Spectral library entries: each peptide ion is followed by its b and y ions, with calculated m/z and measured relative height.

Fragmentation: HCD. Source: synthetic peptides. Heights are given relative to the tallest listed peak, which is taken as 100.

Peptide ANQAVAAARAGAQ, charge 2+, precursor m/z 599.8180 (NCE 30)
#1 {147.076, 52} <y1>
#2 {186.087, 11} <b2>
#3 {218.114, 6} <y2>
#4 {275.135, 4} <y3>
#5 {314.146, 24} <b3>
#6 {346.172, 4} <y4>
#7 {385.183, 32} <b4>
#8 {484.251, 11} <b5>
#9 {502.273, 10} <y5>
#10 {573.310, 22} <y6>
#11 {644.347, 34} <y7>
#12 {697.363, 4} <b8>
#13 {715.385, 100} <y8>
#14 {814.453, 57} <y9>
#15 {885.490, 27} <y10>
#16 {1013.549, 7} <y11>
#17 {1052.560, 7} <b12>

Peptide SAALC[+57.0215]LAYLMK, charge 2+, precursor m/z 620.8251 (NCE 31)
#1 {147.113, 19} <y1>
#2 {159.076, 55} <b2>
#3 {230.114, 75} <b3>
#4 {278.153, 15} <y2>
#5 {343.198, 10} <b4>
#6 {391.237, 14} <y3>
#7 {449.730, 12} <y7++>
#8 {503.228, 2} <b5>
#9 {506.272, 7} <y8++>
#10 {554.301, 25} <y4>
#11 {625.338, 33} <y5>
#12 {687.349, 1} <b7>
#13 {738.422, 40} <y6>
#14 {898.453, 100} <y7>
#15 {1011.537, 36} <y8>
#16 {1082.574, 27} <y9>

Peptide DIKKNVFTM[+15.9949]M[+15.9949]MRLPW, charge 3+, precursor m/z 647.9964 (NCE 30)
#1 {205.097, 40} <y1>
#2 {229.118, 15} <b2>
#3 {302.150, 100} <y2>
#4 {415.234, 11} <y3>
#5 {423.248, 4} <b7++>
#6 {425.209, 4} <y6++>
#7 {473.771, 3} <b8++>
#8 {485.308, 4} <b4>
#9 {498.727, 5} <y7++>
#10 {547.289, 4} <b9++>
#11 {549.251, 8} <y8++>
#12 {571.335, 21} <y4>
#13 {599.351, 14} <b5>
#14 {620.807, 4} <b10++>
#15 {698.420, 11} <b6>
#16 {702.376, 29} <y5>
#17 {764.378, 22} <b12++>
#18 {793.388, 12} <y12++>
#19 {820.920, 26} <b13++>
#20 {845.488, 6} <b7>
#21 {849.411, 28} <y6>
#22 {857.435, 17} <y13++>
#23 {869.446, 7} <b14++>
#24 {996.446, 14} <y7>
#25 {1097.494, 11} <y8>

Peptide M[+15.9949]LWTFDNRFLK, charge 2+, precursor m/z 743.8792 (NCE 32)
#1 {147.113, 17} <y1>
#2 {260.197, 6} <y2>
#3 {261.127, 40} <b2>
#4 {407.265, 3} <y3>
#5 {447.206, 46} <b3>
#6 {470.256, 3} <y7++>
#7 {520.780, 6} <y8++>
#8 {540.750, 4} <b8++>
#9 {548.254, 8} <b4>
#10 {563.366, 4} <y4>
#11 {613.819, 40} <y9++>
#12 {670.362, 9} <y10++>
#13 {677.409, 50} <y5>
#14 {792.436, 26} <y6>
#15 {939.505, 51} <y7>
#16 {1040.552, 100} <y8>
#17 {1226.632, 82} <y9>
#18 {1339.716, 6} <y10>

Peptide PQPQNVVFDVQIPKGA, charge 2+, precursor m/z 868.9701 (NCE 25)
#1 {226.119, 89} <b2>
#2 {275.171, 3} <y3>
#3 {372.224, 100} <y4>
#4 {451.230, 5} <b4>
#5 {485.308, 13} <y5>
#6 {565.273, 3} <b5>
#7 {613.367, 5} <y6>
#8 {664.341, 13} <b6>
#9 {712.435, 11} <y7>
#10 {756.414, 95} <y14++>
#11 {763.410, 11} <b7>
#12 {820.444, 3} <y15++>
#13 {824.446, 3} <b15++>
#14 {827.462, 5} <y8>
#15 {974.531, 13} <y9>
#16 {1025.505, 8} <b9>
#17 {1073.599, 18} <y10>
#18 {1124.573, 5} <b10>
#19 {1172.667, 3} <y11>
#20 {1252.632, 8} <b11>
#21 {1286.710, 8} <y12>
#22 {1365.716, 16} <b12>
#23 {1511.822, 32} <y14>

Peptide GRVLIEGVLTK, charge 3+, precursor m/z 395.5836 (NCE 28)
#1 {147.113, 17} <y1>
#2 {214.130, 6} <b2>
#3 {248.160, 33} <y2>
#4 {270.187, 4} <b5++>
#5 {313.198, 17} <b3>
#6 {361.245, 28} <y3>
#7 {426.282, 100} <b4>
#8 {460.313, 5} <y4>
#9 {517.334, 42} <y5>
#10 {539.366, 38} <b5>
#11 {646.377, 35} <y6>
#12 {668.409, 5} <b6>
#13 {725.430, 11} <b7>
#14 {759.461, 6} <y7>
#15 {824.499, 1} <b8>

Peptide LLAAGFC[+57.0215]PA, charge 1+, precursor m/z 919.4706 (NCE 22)
#1 {187.108, 5} <y2>
#2 {347.138, 38} <y3>
#3 {426.271, 3} <b5>
#4 {494.207, 4} <y4>
#5 {551.228, 7} <y5>
#6 {573.340, 21} <b6>
#7 {622.265, 20} <y6>
#8 {693.302, 12} <y7>
#9 {733.370, 100} <b7>
#10 {830.423, 6} <b8>

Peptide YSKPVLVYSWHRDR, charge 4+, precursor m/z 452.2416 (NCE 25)
#1 {175.119, 6} <y1>
#2 {251.103, 2} <b2>
#3 {288.163, 1} <b5++>
#4 {340.498, 6} <y7+++>
#5 {344.705, 4} <b6++>
#6 {373.521, 5} <y8+++>
#7 {385.196, 3} <y5++>
#8 {394.239, 1} <b7++>
#9 {411.216, 1} <y9+++>
#10 {428.712, 20} <y6++>
#11 {476.590, 5} <y11+++>
#12 {510.244, 100} <y7++>
#13 {519.287, 4} <b9++>
#14 {548.299, 6} <y13+++>
#15 {559.778, 71} <y8++>
#16 {575.319, 12} <b5>
#17 {616.320, 17} <y9++>
#18 {665.854, 1} <y10++>
#19 {688.403, 18} <b6>
#20 {714.381, 21} <y11++>
#21 {787.471, 3} <b7>

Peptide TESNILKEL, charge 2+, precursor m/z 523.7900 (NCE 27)
#1 {132.102, 12} <y1>
#2 {231.098, 70} <b2>
#3 {261.145, 6} <y2>
#4 {318.130, 8} <b3>
#5 {389.239, 30} <y3>
#6 {408.745, 2} <y7++>
#7 {432.173, 7} <b4>
#8 {458.243, 11} <b8++>
#9 {473.266, 1} <y8++>
#10 {502.324, 32} <y4>
#11 {545.257, 16} <b5>
#12 {615.408, 10} <y5>
#13 {658.341, 9} <b6>
#14 {729.451, 12} <y6>
#15 {786.436, 3} <b7>
#16 {816.483, 100} <y7>
#17 {915.478, 19} <b8>
#18 {945.525, 6} <y8>

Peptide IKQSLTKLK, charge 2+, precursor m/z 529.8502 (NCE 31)
#1 {147.113, 22} <y1>
#2 {242.186, 33} <b2>
#3 {260.197, 11} <y2>
#4 {370.245, 16} <b3>
#5 {388.292, 7} <y3>
#6 {400.255, 7} <b7++>
#7 {409.261, 4} <y7++>
#8 {456.797, 2} <b8++>
#9 {473.308, 70} <y8++>
#10 {489.340, 9} <y4>
#11 {602.424, 8} <y5>
#12 {671.409, 13} <b6>
#13 {689.456, 42} <y6>
#14 {799.504, 27} <b7>
#15 {817.514, 100} <y7>
#16 {912.588, 9} <b8>
#17 {945.609, 9} <y8>

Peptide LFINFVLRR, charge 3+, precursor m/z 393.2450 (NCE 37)
#1 {175.119, 100} <y1>
#2 {261.160, 20} <b2>
#3 {272.190, 4} <y4++>
#4 {331.220, 4} <y2>
#5 {345.724, 18} <y5++>
#6 {402.746, 40} <y6++>
#7 {444.304, 12} <y3>
#8 {459.288, 51} <y7++>
#9 {532.822, 30} <y8++>
#10 {543.373, 12} <y4>
#11 {690.441, 9} <y5>
#12 {804.484, 18} <y6>
#13 {917.568, 2} <y7>

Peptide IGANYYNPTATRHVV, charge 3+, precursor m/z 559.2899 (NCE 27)
#1 {171.113, 40} <b2>
#2 {217.155, 4} <y2>
#3 {242.150, 11} <b3>
#4 {354.214, 3} <y3>
#5 {356.193, 6} <b4>
#6 {440.754, 34} <y8++>
#7 {497.775, 16} <y9++>
#8 {510.315, 3} <y4>
#9 {519.256, 5} <b5>
#10 {579.307, 33} <y10++>
#11 {611.362, 9} <y5>
#12 {660.838, 26} <y11++>
#13 {661.828, 4} <b12++>
#14 {682.399, 17} <y6>
#15 {717.860, 28} <y12++>
#16 {730.357, 7} <b13++>
#17 {753.378, 29} <y13++>
#18 {781.889, 100} <y14++>
#19 {783.447, 6} <y7>
#20 {796.362, 4} <b7>
#21 {880.500, 34} <y8>
#22 {994.543, 11} <y9>
#23 {1157.606, 4} <y10>

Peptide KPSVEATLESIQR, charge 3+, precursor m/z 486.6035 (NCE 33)
#1 {157.097, 1} <b3++>
#2 {175.119, 43} <y1>
#3 {208.634, 3} <y3++>
#4 {226.155, 5} <b2>
#5 {252.150, 3} <y4++>
#6 {271.153, 2} <b5++>
#7 {303.178, 28} <y2>
#8 {313.187, 2} <b3>
#9 {357.195, 4} <b7++>
#10 {373.214, 4} <y6++>
#11 {412.255, 5} <b4>
#12 {416.262, 19} <y3>
#13 {503.294, 100} <y4>
#14 {541.298, 16} <b5>
#15 {612.335, 27} <b6>
#16 {632.336, 91} <y5>
#17 {642.346, 3} <b12++>
#18 {713.383, 45} <b7>
#19 {745.420, 21} <y6>
#20 {826.467, 12} <b8>
#21 {846.468, 3} <y7>
#22 {955.509, 2} <b9>
#23 {1042.542, 1} <b10>